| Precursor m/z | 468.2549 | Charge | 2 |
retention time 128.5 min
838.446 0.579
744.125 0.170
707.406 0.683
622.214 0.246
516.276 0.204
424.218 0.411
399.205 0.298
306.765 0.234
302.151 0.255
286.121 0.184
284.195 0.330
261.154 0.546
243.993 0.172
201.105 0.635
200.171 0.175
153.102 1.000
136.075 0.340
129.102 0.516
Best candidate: PMGLLYNK, 99%
Molecular formula: C43H70N10O11S; Monoisotopic mass: 934.4946 Da; Error: +0.7 ppm; Cleavages seen: 6 of 7; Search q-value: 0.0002; Protein: Serotransferrin (TF, P02787); Protein's organism: Homo sapiens; Cleavage: one end was not made by the enzyme; Order not shown by the fragments: N7-K8
Marked peaks: y1-H2O = 129.102 | Y immonium = 136.075 | a2 = 201.105 | y2 = 261.154 | int. GLL = 284.195 | b3 = 286.121 | int. MGL = 302.151 | b4 = 399.205 | y3 = 424.218 | y6 = 707.406 | y7 = 838.446

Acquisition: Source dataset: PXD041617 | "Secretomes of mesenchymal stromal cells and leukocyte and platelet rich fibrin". Sample: Homo sapiens. Sample details: material: L-PRF conditioned medium; extract: conditioned medium, 3 kDa ultrafiltration. The protease here was trypsin. Instrument and fragmentation method: LTQ Orbitrap Elite, HCD.